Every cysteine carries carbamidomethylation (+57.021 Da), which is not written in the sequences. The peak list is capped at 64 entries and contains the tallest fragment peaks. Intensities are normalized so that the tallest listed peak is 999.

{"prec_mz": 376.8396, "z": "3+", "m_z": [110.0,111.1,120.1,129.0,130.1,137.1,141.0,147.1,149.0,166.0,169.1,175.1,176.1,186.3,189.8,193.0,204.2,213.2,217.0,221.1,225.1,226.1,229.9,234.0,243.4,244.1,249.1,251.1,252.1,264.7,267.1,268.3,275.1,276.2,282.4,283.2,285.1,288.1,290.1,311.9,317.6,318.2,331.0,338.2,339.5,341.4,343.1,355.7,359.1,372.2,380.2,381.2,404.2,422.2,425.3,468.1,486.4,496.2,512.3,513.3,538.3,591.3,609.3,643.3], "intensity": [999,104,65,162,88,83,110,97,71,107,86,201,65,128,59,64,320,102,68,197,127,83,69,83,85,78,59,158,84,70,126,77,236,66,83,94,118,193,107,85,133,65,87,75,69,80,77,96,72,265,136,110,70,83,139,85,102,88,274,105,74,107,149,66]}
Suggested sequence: HM(ox)NSMSHLR (0.99)
Measured neutral mass: 1127.497 Da
Residues whose order the peaks leave open: N3-S4
Peaks accounted for:
immonium H	110.0
y(1)	175.1
b(2)-18	267.1
b(2)	285.1
y(2)	288.1
y(3)	425.3
y(8)^2+	496.2
y(4)	512.3
y(4) M+1	513.3
y(5)	643.3

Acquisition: Derived from Homo sapiens. Instrument of acquisition: Orbitrap Fusion. MS2 resolution: low (0.5 m/z tolerance).